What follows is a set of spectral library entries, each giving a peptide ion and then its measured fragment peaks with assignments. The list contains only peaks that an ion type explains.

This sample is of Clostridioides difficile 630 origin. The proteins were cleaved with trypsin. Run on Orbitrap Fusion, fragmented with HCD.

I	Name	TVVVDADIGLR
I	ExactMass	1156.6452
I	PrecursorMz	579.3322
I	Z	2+
Ion m/z,Abundance,assignment
171.1487,109,VV-CO internal
173.1282,999,a2
175.1192,151,y1
199.1445,93,VV internal
201.1233,576,b2
300.1927,172,b3
345.2267,102,y3
458.3073,358,y4
644.3727,328,y6
759.3999,582,y7
858.4681,432,y8
957.5366,570,y9
Estimated confidence: almost certain, 99%

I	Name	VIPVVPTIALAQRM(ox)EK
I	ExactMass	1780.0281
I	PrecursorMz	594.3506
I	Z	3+
Ion m/z,Abundance,assignment
147.1122,96,y1
185.1648,999,a2
213.1594,244,b2
296.1966,402,PVV internal
298.1749,129,VPT internal
383.2299,128,PTIA internal
538.2970,104,y9^2+
605.3527,642,y11-CH4SO^2+
637.3494,951,y11^2+
654.8868,181,y12-CH4SO^2+
686.8878,389,y12^2+
778.3890,197,y6
784.9436,175,y14^2+
827.4700,120,y7-CH4SO
891.4711,250,y7
898.5109,172,y8-CH4SO
962.5115,228,y8
1209.6937,290,y11-CH4SO
1273.6960,396,y11
Estimated confidence: almost certain, 99%